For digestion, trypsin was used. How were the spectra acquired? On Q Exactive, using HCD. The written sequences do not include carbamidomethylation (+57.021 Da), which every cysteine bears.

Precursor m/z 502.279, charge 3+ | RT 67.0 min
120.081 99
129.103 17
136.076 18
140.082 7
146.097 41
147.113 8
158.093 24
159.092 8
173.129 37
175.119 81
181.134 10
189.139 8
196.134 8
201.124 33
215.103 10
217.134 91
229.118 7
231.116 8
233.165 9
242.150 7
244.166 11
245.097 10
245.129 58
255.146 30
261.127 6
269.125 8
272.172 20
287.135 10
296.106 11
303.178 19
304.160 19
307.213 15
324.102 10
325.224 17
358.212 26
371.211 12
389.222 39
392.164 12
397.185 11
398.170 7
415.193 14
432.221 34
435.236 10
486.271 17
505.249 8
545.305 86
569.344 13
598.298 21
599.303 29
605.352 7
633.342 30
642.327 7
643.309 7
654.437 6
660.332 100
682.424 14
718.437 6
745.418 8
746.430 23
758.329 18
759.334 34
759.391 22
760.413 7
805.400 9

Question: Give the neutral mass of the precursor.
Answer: Evaluating 3 × (m/z − 1.00728) gives 1503.815 Da.

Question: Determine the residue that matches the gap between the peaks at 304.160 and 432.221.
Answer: Gap: 128.061 | Match: glutamine (Q) | Residue mass: 128.059

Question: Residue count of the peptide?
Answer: 12 residues in total.

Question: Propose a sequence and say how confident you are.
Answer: KLM(+15.99)PFIVDLQER [confident, 99%]

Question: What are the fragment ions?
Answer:
mz,ion
120.081,Imm-F
158.093,y1-NH3
175.119,y1
201.124,int. DL-CO
215.103,int. VD
217.134,int. PF-CO
229.118,int. DL
242.150,int. LQ
245.097,int. M(+15.99)P
245.129,int. PF
261.127,int. LM(+15.99)
287.135,y2-NH3
304.160,y2
325.224,b3-CH4SO
358.212,int. PFI
371.211,b3-H2O
389.222,b3
392.164,int. M(+15.99)PF
415.193,y3-NH3
432.221,y3
486.271,b4
505.249,int. LM(+15.99)PF
545.305,y4
569.344,b5-CH4SO
605.352,a5
633.342,b5
642.327,y5-H2O
643.309,y5-NH3
660.332,y5
682.424,b6-CH4SO
718.437,a6
746.430,b6

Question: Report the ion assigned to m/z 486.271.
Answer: The ion b4 gives the peak at m/z 486.271; it corresponds to the first 4 residues (KLMP), charge 1+.